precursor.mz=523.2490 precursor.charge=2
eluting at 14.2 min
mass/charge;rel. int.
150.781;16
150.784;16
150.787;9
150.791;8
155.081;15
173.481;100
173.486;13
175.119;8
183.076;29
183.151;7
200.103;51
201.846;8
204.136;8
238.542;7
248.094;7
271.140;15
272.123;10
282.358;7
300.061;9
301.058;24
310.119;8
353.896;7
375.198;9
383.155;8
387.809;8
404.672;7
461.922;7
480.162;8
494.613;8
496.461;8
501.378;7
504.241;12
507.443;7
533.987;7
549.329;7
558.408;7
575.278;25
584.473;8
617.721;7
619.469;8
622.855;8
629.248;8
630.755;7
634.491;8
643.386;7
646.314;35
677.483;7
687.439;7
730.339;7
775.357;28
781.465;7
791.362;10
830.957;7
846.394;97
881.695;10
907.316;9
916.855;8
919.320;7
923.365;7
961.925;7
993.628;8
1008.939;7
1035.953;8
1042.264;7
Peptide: AQAEAAEAER [99%]
Formula: C41H68N14O18
Precursor error: -0.1 ppm
Bonds covered: 7 of 9
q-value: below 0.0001
Protein match: MI domain-containing protein (CHLRE_17g696250v5, A0A2K3CNL9)
Position in protein: 1277-1286
Organism: Chlamydomonas reinhardtii
Annotated peaks: 175.119 y1 | 183.076 b2-NH3 | 200.103 b2 | 271.140 b3 | 272.123 int AEA | 375.198 y3 | 383.155 b4-NH3 | 504.241 y4 | 575.278 y5 | 646.314 y6 | 775.357 y7 | 846.394 y8

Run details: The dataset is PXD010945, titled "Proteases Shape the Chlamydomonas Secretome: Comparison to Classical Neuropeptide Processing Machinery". Sample from Chlamydomonas reinhardtii. Soluble secretome of mating Chlamydomonas reinhardtii gametes (plus and minus mixed) was analysed to find proteases and cleaved extracellular matrix proteins such as pherophorins. Proteins were fractionated by SDS-PAGE gel slices and identified by LC-MS/MS. Runs are replicate secretome preparations without a comparison between conditions. Conditions of this sample: material: soluble secretome of mating gametes; extract: SDS-PAGE gel slice, tryptic digest. Digestion of the proteins employed trypsin. These are HCD spectra acquired on Orbitrap Fusion.